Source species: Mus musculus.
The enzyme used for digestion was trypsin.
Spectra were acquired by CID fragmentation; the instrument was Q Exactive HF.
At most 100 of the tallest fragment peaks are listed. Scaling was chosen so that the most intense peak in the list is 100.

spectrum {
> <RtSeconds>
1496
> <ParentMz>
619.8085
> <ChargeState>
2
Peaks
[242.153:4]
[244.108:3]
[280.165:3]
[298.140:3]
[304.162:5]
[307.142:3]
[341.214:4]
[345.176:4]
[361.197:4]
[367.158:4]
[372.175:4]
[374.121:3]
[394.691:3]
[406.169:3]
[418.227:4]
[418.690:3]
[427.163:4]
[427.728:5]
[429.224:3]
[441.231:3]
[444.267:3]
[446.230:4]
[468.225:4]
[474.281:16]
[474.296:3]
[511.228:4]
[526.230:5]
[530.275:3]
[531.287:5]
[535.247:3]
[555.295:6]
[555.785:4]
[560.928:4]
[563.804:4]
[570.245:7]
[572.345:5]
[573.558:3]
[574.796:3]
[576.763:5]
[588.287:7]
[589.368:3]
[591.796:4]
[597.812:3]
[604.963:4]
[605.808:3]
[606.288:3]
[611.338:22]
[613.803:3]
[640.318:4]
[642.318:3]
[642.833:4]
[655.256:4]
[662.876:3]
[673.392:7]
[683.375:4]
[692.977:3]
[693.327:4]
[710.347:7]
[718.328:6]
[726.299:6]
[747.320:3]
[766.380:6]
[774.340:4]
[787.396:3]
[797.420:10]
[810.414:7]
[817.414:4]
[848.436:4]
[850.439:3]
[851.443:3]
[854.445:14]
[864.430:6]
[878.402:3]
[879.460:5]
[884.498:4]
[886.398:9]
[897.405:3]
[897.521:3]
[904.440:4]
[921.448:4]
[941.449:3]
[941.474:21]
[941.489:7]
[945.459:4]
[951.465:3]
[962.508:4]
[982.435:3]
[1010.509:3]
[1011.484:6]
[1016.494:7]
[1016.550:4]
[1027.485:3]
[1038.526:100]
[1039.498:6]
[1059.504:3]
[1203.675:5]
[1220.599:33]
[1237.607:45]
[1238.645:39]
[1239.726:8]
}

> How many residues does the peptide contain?
10 residues.

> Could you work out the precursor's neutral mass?
A neutral mass of 1237.602 Da follows from (m/z − 1.00728) × 2.

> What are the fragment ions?
361.197 y_2 +WR | 474.281 y_3 +L | 611.338 y_4 +H | 797.420 y_5 +W | 854.445 y_6 +G | 427.728 y_6(2+) | 941.474 y_7 +S | 1038.526 y_8 +P | 555.295 y_9(2+) +A | 298.140 b_3 +EAP | 878.402 b_8 | 367.158 b_4-H2O | 747.320 b_7-H2O

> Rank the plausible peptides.
1. EAPSGWHLWR | 0.99

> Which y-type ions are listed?
y2, y3, y4, y5, y6, y7, y8 and y9.

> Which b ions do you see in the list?
b3 and b8.

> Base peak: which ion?
m/z 1038.526 represents y_8, namely the last 8 residues (PSGWHLWR), charge 1+.